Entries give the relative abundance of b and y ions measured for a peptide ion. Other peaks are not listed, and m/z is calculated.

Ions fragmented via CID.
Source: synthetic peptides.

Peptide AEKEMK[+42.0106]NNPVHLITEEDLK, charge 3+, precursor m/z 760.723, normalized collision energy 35
260.197  130 = y2; 329.182  10 = b3; 367.682  10 = y6++; 375.224  30 = y3; 424.224  30 = y7++; 458.225  50 = b4; 504.266  30 = y4; 542.758  40 = b9++; 549.295  230 = y9++; 589.265  70 = b5;
592.292  30 = b10++; 633.309  50 = y5; 647.356  140 = y11++; 660.822  140 = b11++; 704.378  110 = y12++; 717.364  220 = b12++; 734.357  160 = y6; 773.906  90 = b13++; 824.430  70 = b14++; 846.452  120 = y14++;
847.441  350 = y7; 873.413  30 = b7; 888.951  90 = b15++; 911.972  270 = y15++; 953.472  110 = b16++; 960.525  170 = y8; 976.493  410 = y16++; 987.456  130 = b8; 1010.986  999 = b17++; 1040.541  140 = y17++;
1067.528  200 = b18++; 1097.584  210 = y9; 1183.578  100 = b10; 1196.652  50 = y10; 1293.705  30 = y11; 1320.636  20 = b11; 1433.721  10 = b12; 1546.805  20 = b13

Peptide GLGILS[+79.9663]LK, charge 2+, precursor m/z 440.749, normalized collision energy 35
147.113  30 = y1; 171.113  270 = b2; 228.134  90 = b3; 260.197  110 = y2; 327.185  50 = y5++; 341.218  380 = b4; 355.696  130 = y6++; 412.238  639 = y7++; 427.195  250 = y3; 454.302  110 = b5;
540.279  659 = y4; 621.301  70 = b6; 653.363  110 = y5; 710.385  999 = y6; 734.385  60 = b7

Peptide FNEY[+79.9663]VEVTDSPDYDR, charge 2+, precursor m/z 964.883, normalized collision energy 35
290.146  40 = y2; 391.161  50 = b3; 434.178  20 = y7++; 453.209  200 = y3; 484.701  40 = y8++; 534.236  30 = y9++; 568.236  90 = y4; 598.757  20 = y10++; 634.191  220 = b4; 648.291  80 = y11++;
665.289  629 = y5; 733.259  380 = b5; 752.321  999 = y6; 769.806  40 = y12++; 834.327  240 = y13++; 862.302  470 = b6; 867.348  589 = y7; 891.349  140 = y14++; 961.370  10 = b7; 968.396  60 = y8;
1062.418  150 = b8; 1067.464  470 = y9; 1177.445  240 = b9; 1196.507  480 = y10; 1264.477  190 = b10; 1295.575  160 = y11; 1361.530  30 = b11; 1476.557  30 = b12; 1538.605  90 = y12; 1639.620  50 = b13;
1667.647  20 = y13; 1754.647  110 = b14

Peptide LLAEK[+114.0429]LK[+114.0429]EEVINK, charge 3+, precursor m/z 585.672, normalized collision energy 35
187.624  20 = y3++; 227.175  120 = b2; 261.156  90 = y2; 298.213  20 = b3; 335.200  10 = b5++; 374.240  80 = y3; 427.255  60 = b4; 473.308  90 = y4; 487.269  140 = y7++; 512.811  150 = b7++;
543.811  170 = y8++; 577.332  370 = b8++; 602.351  50 = y5; 641.854  90 = b9++; 664.880  100 = y9++; 669.393  80 = b5; 691.388  60 = b10++; 729.402  120 = y10++; 731.393  150 = y6; 747.930  110 = b11++;
764.920  999 = y11++; 782.477  80 = b6; 804.951  140 = b12++; 821.462  170 = y12++; 973.531  20 = y7; 1024.615  40 = b7

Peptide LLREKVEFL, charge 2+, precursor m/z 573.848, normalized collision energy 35
227.175  30 = b2; 279.170  270 = y2; 320.711  20 = b5++; 370.245  60 = b6++; 383.277  80 = b3; 408.213  20 = y3; 434.766  170 = b7++; 460.764  20 = y7++; 507.281  50 = y4; 508.300  999 = b8++;
512.319  70 = b4; 517.306  509 = y8++; 635.376  30 = y5; 640.414  200 = b5; 739.482  300 = b6; 764.419  20 = y6; 868.525  480 = b7; 920.520  40 = y7; 1015.594  20 = b8

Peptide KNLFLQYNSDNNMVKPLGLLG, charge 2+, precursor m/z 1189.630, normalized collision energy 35
356.229  20 = b3; 472.313  20 = y5; 503.298  80 = b4; 569.366  599 = y6; 612.306  10 = b10++; 616.382  190 = b5; 679.361  80 = y13++; 697.461  609 = y7; 726.349  60 = b12++; 736.382  20 = y14++;
744.440  190 = b6; 791.870  30 = b13++; 796.529  140 = y8; 841.404  30 = b14++; 881.943  10 = y16++; 905.451  30 = b15++; 907.504  260 = b7; 927.570  110 = y9; 938.485  50 = y17++; 953.978  40 = b16++;
1010.520  150 = b17++; 1012.019  20 = y18++; 1021.547  190 = b8; 1039.030  40 = b18++; 1041.613  100 = y10; 1068.562  30 = y19++; 1095.572  320 = b19++; 1108.579  90 = b9; 1125.583  210 = y20++; 1152.115  669 = b20++;
1155.655  539 = y11; 1223.605  500 = b10; 1270.682  130 = y12; 1337.648  130 = b11; 1357.714  270 = y13; 1451.691  140 = b12; 1471.757  480 = y14; 1582.732  210 = b13; 1634.821  470 = y15; 1681.800  999 = b14;
1762.879  200 = y16; 1809.895  829 = b15; 1875.963  180 = y17

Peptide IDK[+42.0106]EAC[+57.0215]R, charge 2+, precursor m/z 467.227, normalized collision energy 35
175.119  110 = y1; 229.118  200 = b2; 300.155  80 = b5++; 335.150  330 = y2; 353.171  999 = y5++; 399.224  500 = b3; 406.187  579 = y3; 410.685  320 = y6++; 528.266  210 = b4; 535.229  799 = y4;
599.304  90 = b5; 705.335  809 = y5; 759.334  90 = b6; 820.362  460 = y6

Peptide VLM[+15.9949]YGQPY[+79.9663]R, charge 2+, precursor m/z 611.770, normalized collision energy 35
175.119  30 = y1; 213.160  50 = b2; 360.195  280 = b3; 418.149  50 = y2; 432.176  20 = y6++; 505.694  500 = y7++; 515.201  999 = y3; 523.258  140 = b4; 562.236  320 = y8++; 580.280  769 = b5;
643.260  30 = y4; 700.281  450 = y5; 708.339  410 = b6; 805.391  30 = b7; 863.345  629 = y6; 1010.380  170 = y7; 1048.421  80 = b8

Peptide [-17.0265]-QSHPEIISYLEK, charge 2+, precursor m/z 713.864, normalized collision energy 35
276.155  30 = y2; 336.130  350 = b3; 376.713  20 = y6++; 389.239  40 = y3; 433.183  10 = b4; 546.303  110 = y9++; 552.303  70 = y4; 562.226  130 = b5; 614.832  90 = y10++; 639.335  230 = y5;
640.812  70 = b11++; 658.348  20 = y11++; 675.310  230 = b6; 752.419  220 = y6; 788.394  210 = b7; 865.503  150 = y7; 875.426  40 = b8; 994.546  90 = y8; 1038.489  70 = b9; 1091.598  999 = y9;
1151.573  120 = b10; 1280.616  130 = b11

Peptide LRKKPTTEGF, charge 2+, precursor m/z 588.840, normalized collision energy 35
223.108  20 = y2; 270.192  80 = b2; 352.150  10 = y3; 362.745  30 = b6++; 390.200  30 = y7++; 398.287  110 = b3; 413.269  110 = b7++; 453.198  40 = y4; 454.248  20 = y8++; 477.790  999 = b8++;
506.301  529 = b9++; 526.382  589 = b4; 532.298  20 = y9++; 554.246  30 = y5; 623.435  20 = b5; 651.298  410 = y6; 724.483  40 = b6; 779.393  80 = y7; 825.531  60 = b7; 907.488  110 = y8;
954.573  20 = b8